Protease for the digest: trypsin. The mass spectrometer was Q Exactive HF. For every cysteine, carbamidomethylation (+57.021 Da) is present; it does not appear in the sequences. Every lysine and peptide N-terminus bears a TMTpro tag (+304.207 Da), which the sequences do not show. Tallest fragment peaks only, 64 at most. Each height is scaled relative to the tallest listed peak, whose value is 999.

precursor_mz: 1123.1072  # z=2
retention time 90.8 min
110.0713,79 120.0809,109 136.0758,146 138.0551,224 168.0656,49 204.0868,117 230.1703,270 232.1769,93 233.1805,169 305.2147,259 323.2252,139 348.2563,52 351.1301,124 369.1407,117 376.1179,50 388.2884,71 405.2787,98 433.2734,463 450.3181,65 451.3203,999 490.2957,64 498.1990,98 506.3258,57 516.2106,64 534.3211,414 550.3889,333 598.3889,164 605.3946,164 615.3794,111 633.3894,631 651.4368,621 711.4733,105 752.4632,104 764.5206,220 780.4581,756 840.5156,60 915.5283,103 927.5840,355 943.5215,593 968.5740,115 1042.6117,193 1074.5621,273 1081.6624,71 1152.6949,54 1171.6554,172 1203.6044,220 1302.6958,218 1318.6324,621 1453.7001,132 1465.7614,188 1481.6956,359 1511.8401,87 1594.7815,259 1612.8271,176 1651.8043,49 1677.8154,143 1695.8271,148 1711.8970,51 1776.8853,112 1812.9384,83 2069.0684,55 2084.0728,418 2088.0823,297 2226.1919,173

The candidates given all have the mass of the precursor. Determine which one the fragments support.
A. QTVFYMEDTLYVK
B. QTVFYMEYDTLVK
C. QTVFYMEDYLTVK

The peptide is QTVFYMEDYLTVK (C). Count of matched b and y ions: 19 for A, 19 for B and 23 for C.

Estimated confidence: 0.99
Ions assigned:
120.08 → imm(F)
136.08 → imm(Y)
305.21 → whole tag
376.12 → int. MED
405.28 → a1
433.27 → b1
451.32 → y1
506.33 → a2
534.32 → b2
550.39 → y2
605.39 → a3
615.38 → b3-H2O
633.39 → b3
651.44 → y3
752.46 → a4
764.52 → y4
780.46 → b4
915.53 → a5
927.58 → y5
943.52 → b5
1042.61 → y6
1074.56 → b6
1171.66 → y7
1203.60 → b7
1302.70 → y8
1318.63 → b8
1453.70 → a9
1465.76 → y9
1481.70 → b9
1594.78 → b10
1612.83 → y10
1677.82 → b11-H2O
1695.83 → b11
1711.90 → y11
1776.89 → b12-H2O
1812.94 → y12